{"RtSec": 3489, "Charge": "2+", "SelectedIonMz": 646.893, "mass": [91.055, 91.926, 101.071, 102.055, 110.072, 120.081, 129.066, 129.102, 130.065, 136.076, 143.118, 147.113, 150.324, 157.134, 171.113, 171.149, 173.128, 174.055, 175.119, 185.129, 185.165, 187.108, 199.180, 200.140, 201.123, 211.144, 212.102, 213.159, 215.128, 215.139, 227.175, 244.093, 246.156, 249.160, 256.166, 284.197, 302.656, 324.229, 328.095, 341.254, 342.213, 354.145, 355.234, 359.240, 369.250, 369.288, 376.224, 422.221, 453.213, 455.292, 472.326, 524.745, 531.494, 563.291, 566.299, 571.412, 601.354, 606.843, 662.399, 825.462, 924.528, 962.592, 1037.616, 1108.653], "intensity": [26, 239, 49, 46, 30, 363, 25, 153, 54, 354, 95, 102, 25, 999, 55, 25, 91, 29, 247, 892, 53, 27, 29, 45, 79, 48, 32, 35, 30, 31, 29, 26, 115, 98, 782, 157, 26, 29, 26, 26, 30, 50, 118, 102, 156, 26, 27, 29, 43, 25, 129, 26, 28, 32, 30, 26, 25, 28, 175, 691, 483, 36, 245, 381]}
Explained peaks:
m/z 175.119: y1 +R
m/z 246.156: y2 +A
m/z 359.240: y3 +L
m/z 472.326: y4 +L
m/z 662.399: y5 +W(+3.99)
m/z 825.462: y6 +Y
m/z 924.528: y7 +V
m/z 1037.616: y8 +L
m/z 1108.653: y9 +A
m/z 185.129: b2 +AI
m/z 256.166: b3 +A
m/z 369.250: b4 +L
m/z 342.213: y3-NH3
m/z 157.134: a2
m/z 341.254: a4
m/z 185.165: int LV-CO
m/z 199.180: int LL-CO
m/z 213.159: int LV
m/z 227.175: int LL
m/z 284.197: int ALV
m/z 354.145: int YW(+3.99)
m/z 376.224: int LVY
m/z 453.213: int VYW(+3.99)
m/z 566.299: int LVYW(+3.99)
m/z 136.076: Y immonium
Peptide: AIALVYW(+3.99)LLAR (fairly confident, 90%)
PTMs: oxidation to kynurenine on W7
Formula: C63H101N15O14
Calculated mass: 1291.7652 Da
Share of listed intensity explained: 73%
Bonds covered: 9 of 10
Protein: Small ribosomal subunit protein uS2 (rps2, O26150)
Protein positions: 162-172
Species: Methanothermobacter thermautotrophicus
Measured neutral mass: 1291.771 Da
Stretches of unproven order: A1-I2

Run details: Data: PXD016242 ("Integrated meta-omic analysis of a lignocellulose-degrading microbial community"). Recorded for this sample: organism: SEM1b microbial consortium (Ruminiclostridium thermocellum, Coprothermobacter proteolyticus, Methanothermobacter thermautotrophicus and others); material: cells from culture; medium: spruce cellulose medium; time: 13 h. The enzyme used for digestion was trypsin. The mass spectrometer used was Q Exactive, with HCD as the fragmentation method.